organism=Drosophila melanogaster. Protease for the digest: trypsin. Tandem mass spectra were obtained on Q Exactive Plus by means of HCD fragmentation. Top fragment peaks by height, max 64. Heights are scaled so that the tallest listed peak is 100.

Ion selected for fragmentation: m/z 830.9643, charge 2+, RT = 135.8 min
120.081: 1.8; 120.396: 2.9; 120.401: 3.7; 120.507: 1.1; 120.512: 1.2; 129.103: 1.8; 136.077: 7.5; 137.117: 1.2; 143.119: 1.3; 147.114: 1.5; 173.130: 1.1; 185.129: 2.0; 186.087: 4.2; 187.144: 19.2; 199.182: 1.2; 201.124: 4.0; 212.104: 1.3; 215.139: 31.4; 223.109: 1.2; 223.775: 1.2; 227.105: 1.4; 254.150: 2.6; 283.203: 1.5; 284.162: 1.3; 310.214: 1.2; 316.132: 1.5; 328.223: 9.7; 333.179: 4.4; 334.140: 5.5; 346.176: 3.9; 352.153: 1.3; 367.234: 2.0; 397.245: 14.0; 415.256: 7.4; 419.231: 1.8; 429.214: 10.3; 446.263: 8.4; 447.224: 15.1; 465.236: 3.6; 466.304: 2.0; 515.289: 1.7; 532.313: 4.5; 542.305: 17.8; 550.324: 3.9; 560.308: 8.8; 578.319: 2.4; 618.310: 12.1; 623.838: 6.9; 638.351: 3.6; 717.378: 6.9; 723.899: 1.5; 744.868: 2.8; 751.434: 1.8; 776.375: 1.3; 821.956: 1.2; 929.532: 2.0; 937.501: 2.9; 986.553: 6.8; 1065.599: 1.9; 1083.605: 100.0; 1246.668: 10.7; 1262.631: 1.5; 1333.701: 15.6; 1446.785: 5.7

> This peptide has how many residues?
Peptide length = 16 residues.

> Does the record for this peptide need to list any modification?
None.

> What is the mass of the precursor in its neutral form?
1659.914 Da, where the mass equals 2 times (m/z − 1.00728).

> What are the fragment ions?
m/z 129.103: y1-H2O
m/z 136.077: immonium Y
m/z 147.114: y1
m/z 173.130: internal LS-CO
m/z 187.144: a2
m/z 201.124: internal LS
m/z 215.139: b2
m/z 254.150: internal PGV
m/z 310.214: b3-H2O
m/z 328.223: b3
m/z 333.179: y3
m/z 367.234: internal PGVL
m/z 397.245: b4-H2O
m/z 415.256: b4
m/z 446.263: y4
m/z 466.304: internal PGVLV
m/z 542.305: y11^2+
m/z 550.324: a5
m/z 560.308: b5-H2O
m/z 578.319: b5
m/z 618.310: y6
m/z 623.838: y12^2+
m/z 717.378: y7
m/z 723.899: y14^2+
m/z 821.956: p-H2O^2+
m/z 929.532: y9
m/z 986.553: y10
m/z 1065.599: y11-H2O
m/z 1083.605: y11
m/z 1246.668: y12
m/z 1333.701: y13
m/z 1446.785: y14

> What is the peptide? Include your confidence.
TLLSYPGVLVGDIGEK
Assignment confidence: 99%

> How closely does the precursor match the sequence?
Using the theoretical m/z of 830.9614, one obtains an error of +3.4 ppm.

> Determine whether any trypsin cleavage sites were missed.
The peptide contains none.

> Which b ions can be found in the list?
b2, b3, b4 and b5.